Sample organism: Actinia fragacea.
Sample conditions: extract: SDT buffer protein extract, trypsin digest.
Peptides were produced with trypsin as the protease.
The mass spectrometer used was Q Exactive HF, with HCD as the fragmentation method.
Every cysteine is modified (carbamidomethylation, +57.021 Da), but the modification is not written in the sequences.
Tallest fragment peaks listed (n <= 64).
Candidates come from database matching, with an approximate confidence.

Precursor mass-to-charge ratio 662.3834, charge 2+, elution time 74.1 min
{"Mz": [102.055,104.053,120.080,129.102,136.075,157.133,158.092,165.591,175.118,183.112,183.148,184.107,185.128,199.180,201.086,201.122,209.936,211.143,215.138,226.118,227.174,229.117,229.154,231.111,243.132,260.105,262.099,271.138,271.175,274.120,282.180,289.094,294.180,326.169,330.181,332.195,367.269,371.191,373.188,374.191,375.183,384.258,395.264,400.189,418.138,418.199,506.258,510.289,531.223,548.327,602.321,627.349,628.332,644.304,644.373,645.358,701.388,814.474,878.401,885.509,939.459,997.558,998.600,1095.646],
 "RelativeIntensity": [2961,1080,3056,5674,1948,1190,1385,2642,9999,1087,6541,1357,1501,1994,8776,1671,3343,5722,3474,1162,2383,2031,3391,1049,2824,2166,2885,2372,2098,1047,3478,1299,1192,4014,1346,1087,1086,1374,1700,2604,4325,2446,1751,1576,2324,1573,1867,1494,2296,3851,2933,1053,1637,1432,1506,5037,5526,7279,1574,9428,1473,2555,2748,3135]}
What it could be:
1. IDPLALVQAVER	secure
Mods: none
Molecular formula: C59H102N16O18
Monoisotopic mass: 1322.7558 Da
Error: -2.7 ppm
Bond coverage: 7 of 11
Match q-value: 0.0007
From protein: E3 ubiquitin-protein ligase (LOC116298237, A0A6P8I4T3)
Fragment annotation: 175.118: y1, 885.509: y8, 814.474: y7, 701.388: y6, 326.169: b3, 548.327: y10^2+, 282.180: int(PLA), 1095.646: y10, 102.055: imm. E, 602.321: y5, 998.600: y9, 229.117: b2, 395.264: int(PLAL), 201.122: a2, 510.289: b5, 158.092: y1-17